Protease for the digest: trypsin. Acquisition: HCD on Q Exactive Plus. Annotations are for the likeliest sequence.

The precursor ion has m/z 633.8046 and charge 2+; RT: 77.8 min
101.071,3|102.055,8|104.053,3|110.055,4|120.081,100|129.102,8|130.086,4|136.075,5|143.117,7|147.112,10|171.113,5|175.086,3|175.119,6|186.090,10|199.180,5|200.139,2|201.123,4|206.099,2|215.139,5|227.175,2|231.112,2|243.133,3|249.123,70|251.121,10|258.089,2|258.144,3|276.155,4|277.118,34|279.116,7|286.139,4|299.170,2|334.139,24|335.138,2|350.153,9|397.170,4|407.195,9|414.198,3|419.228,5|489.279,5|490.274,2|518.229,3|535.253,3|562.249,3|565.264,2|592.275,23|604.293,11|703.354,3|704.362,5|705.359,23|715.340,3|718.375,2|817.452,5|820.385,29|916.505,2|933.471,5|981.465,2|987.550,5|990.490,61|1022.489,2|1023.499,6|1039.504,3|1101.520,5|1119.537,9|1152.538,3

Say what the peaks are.
y1 = 147.112, y2 = 276.155, y3 = 407.195, y4 = 535.253, y5 = 592.275, y6 = 705.359, y7 = 820.385, y8 = 933.471, y9 = 990.490, y10 = 1119.537, b2 = 277.118, b3 = 334.139, b5 = 562.249, y1-H2O = 129.102, y1-NH3 = 130.086, y2-H2O = 258.144, y4-NH3 = 518.229, y10-H2O = 1101.520, a2 = 249.123, internal GL-CO = 143.117, internal GL = 171.113, internal GLD = 286.139, internal LGQ = 299.170, internal DLGQ = 414.198, Q immonium = 101.071, E immonium = 102.055, M immonium = 104.053, F immonium = 120.081

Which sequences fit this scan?
FEGLDLGQMEK (99%)

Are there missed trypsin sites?
Zero.

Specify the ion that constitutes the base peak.
Ion: F immonium. m/z: 120.081. Corresponds to the immonium ion of phenylalanine.

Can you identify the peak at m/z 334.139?
What appears at m/z 334.139 is b3, namely the first 3 residues (FEG), charge 1+.

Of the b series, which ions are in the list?
b2, b3 and b5.